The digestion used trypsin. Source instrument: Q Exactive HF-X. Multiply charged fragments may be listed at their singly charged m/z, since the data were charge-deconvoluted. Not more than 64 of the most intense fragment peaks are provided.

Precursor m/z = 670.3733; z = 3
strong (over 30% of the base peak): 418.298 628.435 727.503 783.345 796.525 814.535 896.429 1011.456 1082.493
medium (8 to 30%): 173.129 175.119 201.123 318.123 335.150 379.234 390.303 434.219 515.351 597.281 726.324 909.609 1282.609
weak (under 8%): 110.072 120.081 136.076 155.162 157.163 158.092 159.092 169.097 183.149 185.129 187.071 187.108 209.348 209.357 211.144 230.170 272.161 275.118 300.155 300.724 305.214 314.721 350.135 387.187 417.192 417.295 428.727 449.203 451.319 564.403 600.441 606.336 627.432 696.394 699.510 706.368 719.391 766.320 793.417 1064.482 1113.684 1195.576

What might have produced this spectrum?
1. [TMTpro]-IPLVSLADLGEYVC[Carbamidomethyl]R [firm]

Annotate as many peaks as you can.
immonium Y: 136.076
y1-NH3: 158.092
int VS-H2O: 169.097
int SL-CO: 173.129
y1: 175.119
int PL-CO: 183.149
int LA: 185.129
int AD: 187.071
int VS: 187.108
int SL: 201.123
int PL: 211.144
int SLA: 272.161
int LAD: 300.155
tag ion: 305.214
y2-NH3: 318.123
y2: 335.150
int GEY: 350.135
int SLAD: 387.187
a1: 390.303
y3-NH3: 417.192
b1: 418.298
y3: 434.219
int GEYV: 449.203
b2: 515.351
y4: 597.281
a3: 600.441
b3: 628.435
a4: 699.510
y5: 726.324
b4: 727.503
y6-NH3: 766.320
y6: 783.345
b5-H2O: 796.525
b5: 814.535
y7: 896.429
b6-H2O: 909.609
y8: 1011.456
y9-H2O: 1064.482
y9: 1082.493
b8: 1113.684
y10: 1195.576
y11: 1282.609

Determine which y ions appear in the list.
y1, y2, y3, y4, y5, y6, y7, y8, y9, y10 and y11.

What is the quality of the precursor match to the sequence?
With a calculated m/z of 670.3735, the error comes to -0.4 ppm.

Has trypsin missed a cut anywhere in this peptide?
Missed cleavages: none.

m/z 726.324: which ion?
m/z 726.324 is assigned as y5, that is, the last 5 residues (EYVCR), charge 1+.